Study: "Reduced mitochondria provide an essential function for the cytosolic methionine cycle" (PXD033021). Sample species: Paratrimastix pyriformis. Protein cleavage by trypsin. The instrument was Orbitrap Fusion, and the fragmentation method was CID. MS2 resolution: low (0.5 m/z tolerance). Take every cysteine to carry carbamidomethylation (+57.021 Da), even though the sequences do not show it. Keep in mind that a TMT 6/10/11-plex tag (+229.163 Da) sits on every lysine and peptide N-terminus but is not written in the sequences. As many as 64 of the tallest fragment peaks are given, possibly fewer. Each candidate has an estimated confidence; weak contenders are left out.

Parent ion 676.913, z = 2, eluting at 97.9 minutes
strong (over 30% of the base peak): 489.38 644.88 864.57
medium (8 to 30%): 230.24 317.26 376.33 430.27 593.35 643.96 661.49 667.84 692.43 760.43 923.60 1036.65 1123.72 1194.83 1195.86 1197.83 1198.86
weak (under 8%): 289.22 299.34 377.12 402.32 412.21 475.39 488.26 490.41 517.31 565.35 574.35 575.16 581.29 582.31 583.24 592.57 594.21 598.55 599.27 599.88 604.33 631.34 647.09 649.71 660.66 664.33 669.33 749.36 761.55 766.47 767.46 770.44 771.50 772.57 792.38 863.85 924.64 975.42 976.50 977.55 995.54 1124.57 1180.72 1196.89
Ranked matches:
1) FLSGETLK | 0.85
2) something else | 0.15
Mods: only the fixed ones | Molecular formula: C57[13C]8H107N11[15N]2O17 | Backbone bonds with an ion: 3 of 7 | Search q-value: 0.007
Assignments: 376.33 y1+; 489.38 y2+; 490.41 b2+; 667.84 precursor-H2O++; 864.57 b6+; 977.55 b7+